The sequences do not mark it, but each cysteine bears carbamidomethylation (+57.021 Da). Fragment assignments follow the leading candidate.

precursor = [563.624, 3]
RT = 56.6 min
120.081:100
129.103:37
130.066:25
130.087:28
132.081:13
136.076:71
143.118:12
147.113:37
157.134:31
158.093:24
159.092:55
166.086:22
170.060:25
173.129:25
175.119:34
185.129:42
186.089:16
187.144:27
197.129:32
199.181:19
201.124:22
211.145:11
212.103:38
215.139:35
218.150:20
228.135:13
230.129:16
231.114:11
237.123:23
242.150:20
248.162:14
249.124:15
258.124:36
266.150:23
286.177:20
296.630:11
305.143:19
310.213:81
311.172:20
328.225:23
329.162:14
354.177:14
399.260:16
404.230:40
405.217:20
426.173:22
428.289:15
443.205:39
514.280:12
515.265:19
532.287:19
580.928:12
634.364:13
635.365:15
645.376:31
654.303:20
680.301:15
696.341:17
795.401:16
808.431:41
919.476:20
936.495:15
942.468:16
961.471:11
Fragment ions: [(129.103, "y1-H2O"), (130.087, "y1-NH3"), (136.076, "immonium Y"), (147.113, "y1"), (159.092, "immonium W"), (201.124, "y2-NH3"), (218.150, "y2"), (230.129, "a2"), (258.124, "b2"), (311.172, "int(PNV)"), (329.162, "b3"), (354.177, "int(AANP)"), (404.230, "y3"), (405.217, "int(QYL)"), (443.205, "b4"), (514.280, "y4-H2O"), (515.265, "y4-NH3"), (532.287, "y4"), (645.376, "y5"), (654.303, "b6"), (808.431, "y6"), (919.476, "y7-NH3"), (936.495, "y7")]
Shortlist:
1. WAANPNVQYLQWAK (confidence 0.99)
Mods: none
Chemical formula: C80H113N21O20
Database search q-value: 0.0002
Residues whose order the peaks leave open: W1-A2, P5-N6

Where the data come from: The digesting enzyme was trypsin. Dissociation method: HCD.